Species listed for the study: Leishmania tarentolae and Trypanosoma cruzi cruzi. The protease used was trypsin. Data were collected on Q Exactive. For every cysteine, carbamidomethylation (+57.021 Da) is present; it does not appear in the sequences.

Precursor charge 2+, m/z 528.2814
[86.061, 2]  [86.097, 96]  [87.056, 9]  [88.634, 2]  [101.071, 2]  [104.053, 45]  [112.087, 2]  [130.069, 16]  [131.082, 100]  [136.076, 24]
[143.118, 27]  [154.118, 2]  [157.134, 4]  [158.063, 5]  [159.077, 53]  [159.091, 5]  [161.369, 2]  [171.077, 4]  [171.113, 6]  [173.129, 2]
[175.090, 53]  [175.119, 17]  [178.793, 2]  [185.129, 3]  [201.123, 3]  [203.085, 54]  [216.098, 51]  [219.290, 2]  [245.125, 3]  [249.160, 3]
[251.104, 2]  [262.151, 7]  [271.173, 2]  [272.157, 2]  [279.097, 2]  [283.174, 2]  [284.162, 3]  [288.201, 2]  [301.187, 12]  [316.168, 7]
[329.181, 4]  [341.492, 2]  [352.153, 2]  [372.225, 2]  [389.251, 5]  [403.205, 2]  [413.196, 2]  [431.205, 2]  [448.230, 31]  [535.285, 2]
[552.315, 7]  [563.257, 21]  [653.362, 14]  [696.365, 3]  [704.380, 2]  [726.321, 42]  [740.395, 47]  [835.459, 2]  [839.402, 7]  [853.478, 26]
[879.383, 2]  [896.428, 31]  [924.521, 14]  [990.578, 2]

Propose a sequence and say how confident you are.
MALSTYTLR 0.99

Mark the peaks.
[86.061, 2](none)  [86.097, 96](Imm-L/I)  [87.056, 9](none)  [88.634, 2](none)  [101.071, 2](none)  [104.053, 45](Imm-M)  [112.087, 2](Imm-R-NH3)  [130.069, 16](none)  [131.082, 100](none)  [136.076, 24](Imm-Y)
[143.118, 27](none)  [154.118, 2](none)  [157.134, 4](AL-CO internal)  [158.063, 5](none)  [159.077, 53](none)  [159.091, 5](none)  [161.369, 2](none)  [171.077, 4](none)  [171.113, 6](none)  [173.129, 2](LS-CO internal)
[175.090, 53](a2)  [175.119, 17](y1)  [178.793, 2](none)  [185.129, 3](AL internal)  [201.123, 3](LS internal)  [203.085, 54](b2)  [216.098, 51](none)  [219.290, 2](none)  [245.125, 3](none)  [249.160, 3](none)
[251.104, 2](none)  [262.151, 7](none)  [271.173, 2](y2-NH3)  [272.157, 2](none)  [279.097, 2](none)  [283.174, 2](none)  [284.162, 3](none)  [288.201, 2](y2)  [301.187, 12](none)  [316.168, 7](b3)
[329.181, 4](none)  [341.492, 2](none)  [352.153, 2](STY internal)  [372.225, 2](y3-NH3)  [389.251, 5](y3)  [403.205, 2](b4)  [413.196, 2](none)  [431.205, 2](none)  [448.230, 31](none)  [535.285, 2](y4-NH3)
[552.315, 7](y4)  [563.257, 21](none)  [653.362, 14](y5)  [696.365, 3](none)  [704.380, 2](none)  [726.321, 42](none)  [740.395, 47](y6)  [835.459, 2](none)  [839.402, 7](none)  [853.478, 26](y7)
[879.383, 2](none)  [896.428, 31](none)  [924.521, 14](y8)  [990.578, 2](none)
Looks chimeric with: SAGLYDWSR [z=2] - b2 159.077; b3 216.098; y2 262.151; b4 329.181; y3 448.230; y4 563.257; y5 726.321; y6 839.402; y7 896.428